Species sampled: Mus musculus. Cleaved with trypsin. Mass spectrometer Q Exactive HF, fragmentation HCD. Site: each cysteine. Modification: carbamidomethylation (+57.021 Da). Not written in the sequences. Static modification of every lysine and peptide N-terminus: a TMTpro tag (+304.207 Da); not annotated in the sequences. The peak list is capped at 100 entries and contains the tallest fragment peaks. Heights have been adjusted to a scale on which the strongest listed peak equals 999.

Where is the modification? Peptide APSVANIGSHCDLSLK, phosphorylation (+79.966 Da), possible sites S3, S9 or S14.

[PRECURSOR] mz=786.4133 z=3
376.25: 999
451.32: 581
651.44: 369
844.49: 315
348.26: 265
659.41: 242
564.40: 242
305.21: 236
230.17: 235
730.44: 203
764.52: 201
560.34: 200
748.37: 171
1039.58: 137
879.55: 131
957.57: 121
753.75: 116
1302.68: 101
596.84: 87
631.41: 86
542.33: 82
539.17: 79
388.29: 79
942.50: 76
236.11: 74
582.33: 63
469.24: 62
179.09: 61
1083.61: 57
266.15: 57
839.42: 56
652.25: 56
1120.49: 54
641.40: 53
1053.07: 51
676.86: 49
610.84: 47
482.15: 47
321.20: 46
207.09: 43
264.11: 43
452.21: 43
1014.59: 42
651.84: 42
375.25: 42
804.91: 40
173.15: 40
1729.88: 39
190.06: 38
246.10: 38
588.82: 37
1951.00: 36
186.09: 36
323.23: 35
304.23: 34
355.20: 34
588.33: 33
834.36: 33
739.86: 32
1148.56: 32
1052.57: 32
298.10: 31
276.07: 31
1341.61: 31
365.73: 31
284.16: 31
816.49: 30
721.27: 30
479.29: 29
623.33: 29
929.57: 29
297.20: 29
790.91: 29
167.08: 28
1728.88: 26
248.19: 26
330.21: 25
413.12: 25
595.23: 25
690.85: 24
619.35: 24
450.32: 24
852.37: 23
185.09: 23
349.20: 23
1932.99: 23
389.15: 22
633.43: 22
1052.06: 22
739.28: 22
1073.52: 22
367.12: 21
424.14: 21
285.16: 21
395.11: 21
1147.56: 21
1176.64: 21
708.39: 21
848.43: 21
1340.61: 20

The modification sits at S9, so the peptide is APSVANIGS[Phospho]HCDLSLK. The site that agrees with y3+ at 651.44, y4+ at 764.52 and y6+ at 1039.58 is S9 and not S14. The evidence from b4+ at 659.41, b5+ at 730.44 and b6+ at 844.49 fits S9 and not S3.

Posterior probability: 0.99
Peak annotations:
internal PS-H2O 167.08
internal PS 185.09
internal AN 186.09
internal PSV-H2O 266.15
internal CD 276.07
internal PSV 284.16
internal VAN 285.16
internal HC 298.10
tag ion 305.21
a1+ 348.26
internal PSVA 355.20
b1+ 376.25
internal CDL 389.15
internal HCD 413.12
y1+ 451.32
internal PSVAN 469.24
b3-H2O+ 542.33
b3+ 560.34
y2+ 564.40
internal PSVANI 582.33
y7++ 588.82
b10-H3PO4++ 610.84
y8-H3PO4++ 623.33
a4+ 631.41
y3-H2O+ 633.43
b4-H2O+ 641.40
y3+ 651.44
y9-H3PO4++ 651.84
b4+ 659.41
b11-H3PO4++ 690.85
y10-H3PO4++ 708.39
b5+ 730.44
b12-H3PO4++ 748.37
prec-H3PO4+++ 753.75
y4+ 764.52
b13-H3PO4++ 804.91
a6+ 816.49
b6+ 844.49
b14-H3PO4++ 848.43
y5+ 879.55
a7+ 929.57
y15-H3PO4++ 942.50
b7+ 957.57
b8+ 1014.59
y6+ 1039.58
b9-H3PO4+ 1083.61
y7+ 1176.64
y9-H3PO4+ 1302.68